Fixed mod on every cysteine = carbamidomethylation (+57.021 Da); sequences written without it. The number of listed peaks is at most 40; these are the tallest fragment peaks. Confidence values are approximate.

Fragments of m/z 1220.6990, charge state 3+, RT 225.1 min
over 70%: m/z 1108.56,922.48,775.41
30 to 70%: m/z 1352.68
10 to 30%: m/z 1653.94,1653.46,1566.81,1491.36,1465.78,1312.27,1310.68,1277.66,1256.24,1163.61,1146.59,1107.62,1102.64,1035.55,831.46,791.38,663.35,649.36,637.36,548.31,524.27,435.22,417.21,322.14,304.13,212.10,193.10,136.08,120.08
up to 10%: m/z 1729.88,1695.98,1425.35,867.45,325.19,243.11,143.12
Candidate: QNLPNLMNLLATVLVFAIVIYFQGFRVDLPIK
Match probability: 0.60
Could also be: something unlisted - 0.40
Explained peaks:
  120.08 immonium F
  136.08 immonium Y
  243.11 b2
  663.35 b6-17
  1425.35 y25^2
  1465.78 y12-17

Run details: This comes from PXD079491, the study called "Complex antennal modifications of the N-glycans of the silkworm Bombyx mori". Sample species: Bombyx mori. Cleaved with trypsin. Fragmentation by HCD; spectra measured on Q Exactive HF.